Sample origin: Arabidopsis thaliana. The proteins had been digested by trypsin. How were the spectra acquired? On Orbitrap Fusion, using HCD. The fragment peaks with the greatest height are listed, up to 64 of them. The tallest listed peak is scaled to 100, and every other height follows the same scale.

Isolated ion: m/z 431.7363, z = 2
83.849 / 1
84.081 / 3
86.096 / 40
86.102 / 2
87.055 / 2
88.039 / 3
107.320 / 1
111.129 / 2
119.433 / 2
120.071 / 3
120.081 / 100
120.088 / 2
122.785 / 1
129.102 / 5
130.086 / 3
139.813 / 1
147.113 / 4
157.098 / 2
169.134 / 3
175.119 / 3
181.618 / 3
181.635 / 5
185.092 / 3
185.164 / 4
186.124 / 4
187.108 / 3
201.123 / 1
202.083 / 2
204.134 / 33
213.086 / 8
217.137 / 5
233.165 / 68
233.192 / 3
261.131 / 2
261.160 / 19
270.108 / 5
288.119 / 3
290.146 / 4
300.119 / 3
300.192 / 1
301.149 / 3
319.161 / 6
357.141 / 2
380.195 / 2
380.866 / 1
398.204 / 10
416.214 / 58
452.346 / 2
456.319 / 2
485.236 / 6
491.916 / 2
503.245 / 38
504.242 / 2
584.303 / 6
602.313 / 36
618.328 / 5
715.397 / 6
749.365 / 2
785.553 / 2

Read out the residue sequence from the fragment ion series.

Since the precursor at m/z 431.7363 has charge 2+, its neutral mass is 861.458 Da.

y ladder, read from the C-terminal end, beginning with water plus a proton (19.018):
y1 147.113: +128.095 = K
y2 204.134: +57.021 = G
y3 319.161: +115.027 = D
y4 416.214: +97.053 = P
y5 503.245: +87.031 = S
y6 602.313: +99.068 = V
y7 715.397: +113.084 = L/I
Whole peptide (MH+) minus the last y ion: 147.07 = F

The matched peptide is FLVSPDGK, calculated mass 861.460 Da. These steps cannot tell L from I.

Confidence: 99%
Fragment assignments: 84.081 K-17 immonium, 86.096 L/I immonium, 88.039 D immonium, 120.081 F immonium, 129.102 y_1-18, 130.086 y_1-17, 147.113 y_1, 157.098 int(SP-28), 185.092 int(SP), 186.124 y_2-18, 187.108 y_2-17, 204.134 y_2, 213.086 int(PD), 233.165 a_2, 261.160 b_2, 270.108 int(PDG), 300.119 int(SPD), 300.192 int(LVS), 301.149 y_3-18, 319.161 y_3, 357.141 int(SPDG), 398.204 y_4-18, 416.214 y_4, 485.236 y_5-18, 503.245 y_5, 584.303 y_6-18, 602.313 y_6, 715.397 y_7